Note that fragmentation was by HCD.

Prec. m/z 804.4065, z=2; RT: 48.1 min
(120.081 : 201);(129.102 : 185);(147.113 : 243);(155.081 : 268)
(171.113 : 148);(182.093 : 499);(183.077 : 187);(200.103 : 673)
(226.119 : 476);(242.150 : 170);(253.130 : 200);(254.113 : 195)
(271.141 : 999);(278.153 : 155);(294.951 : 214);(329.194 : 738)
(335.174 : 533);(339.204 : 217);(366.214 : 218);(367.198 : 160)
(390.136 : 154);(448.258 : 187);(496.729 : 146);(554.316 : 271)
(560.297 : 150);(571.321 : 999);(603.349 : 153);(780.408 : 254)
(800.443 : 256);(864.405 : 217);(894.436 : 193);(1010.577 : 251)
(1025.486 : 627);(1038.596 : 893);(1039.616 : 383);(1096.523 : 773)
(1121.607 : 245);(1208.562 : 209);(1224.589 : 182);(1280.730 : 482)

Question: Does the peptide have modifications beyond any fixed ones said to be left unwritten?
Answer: None.

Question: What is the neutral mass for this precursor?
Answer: Using (m/z − 1.00728) × 2, the mass is 1606.798 Da.

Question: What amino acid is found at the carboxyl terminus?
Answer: The residue is lysine (K).

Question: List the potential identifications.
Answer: QAAIQAMNGFQIGMK
Reliability: 0.99
Competing matches: -

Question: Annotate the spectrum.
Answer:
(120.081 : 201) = imm(F);(129.102 : 185) = y1-H2O;(147.113 : 243) = y1;(155.081 : 268) = none
(171.113 : 148) = internal-IG;(182.093 : 499) = b2-H2O;(183.077 : 187) = b2-NH3;(200.103 : 673) = b2
(226.119 : 476) = none;(242.150 : 170) = internal-IQ;(253.130 : 200) = b3-H2O;(254.113 : 195) = b3-NH3
(271.141 : 999) = b3;(278.153 : 155) = y2;(294.951 : 214) = none;(329.194 : 738) = none
(335.174 : 533) = y3;(339.204 : 217) = none;(366.214 : 218) = b4-H2O;(367.198 : 160) = b4-NH3
(390.136 : 154) = none;(448.258 : 187) = y4;(496.729 : 146) = none;(554.316 : 271) = none
(560.297 : 150) = none;(571.321 : 999) = none;(603.349 : 153) = none;(780.408 : 254) = y7
(800.443 : 256) = none;(864.405 : 217) = none;(894.436 : 193) = y8;(1010.577 : 251) = none
(1025.486 : 627) = y9;(1038.596 : 893) = none;(1039.616 : 383) = none;(1096.523 : 773) = y10
(1121.607 : 245) = none;(1208.562 : 209) = none;(1224.589 : 182) = y11;(1280.730 : 482) = none

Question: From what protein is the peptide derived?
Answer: CUGBP Elav-like family member 3 (CELF3, Q5SZQ8), residues 435 to 449; number of other genes with the same peptide: 2.

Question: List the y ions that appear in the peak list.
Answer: y1, y2, y3, y4, y7, y8, y9, y10 and y11.